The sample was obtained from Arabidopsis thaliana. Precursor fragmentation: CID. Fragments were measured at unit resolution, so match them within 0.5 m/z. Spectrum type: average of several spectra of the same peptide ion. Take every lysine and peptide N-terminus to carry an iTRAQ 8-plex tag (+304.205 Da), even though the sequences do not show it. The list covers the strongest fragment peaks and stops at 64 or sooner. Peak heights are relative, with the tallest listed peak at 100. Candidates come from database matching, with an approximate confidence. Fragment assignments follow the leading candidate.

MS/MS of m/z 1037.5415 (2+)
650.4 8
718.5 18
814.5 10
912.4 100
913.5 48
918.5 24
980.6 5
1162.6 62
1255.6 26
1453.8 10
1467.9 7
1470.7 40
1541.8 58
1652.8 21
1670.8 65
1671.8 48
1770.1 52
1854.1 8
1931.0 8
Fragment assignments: 912.4 is y7 | 1670.8 is y14 | 1162.6 is b8 | 1541.8 is y13 | 913.5 is y7 isotope | 1671.8 is y14 isotope | 1470.7 is y12 | 1255.6 is y10 | 918.5 is b6 | 1652.8 is y14-H2O | 718.5 is b4 | 1453.8 is y12-NH3 | 650.4 is y5
Peptide matches:
1. VEANTVEDVYQFVTR 0.99
Explained intensity: 85% | Bonds covered: 8 of 14 | Species: Arabidopsis thaliana | Residues whose order the peaks leave open: E7-D8, V9-Y10, Q11-R15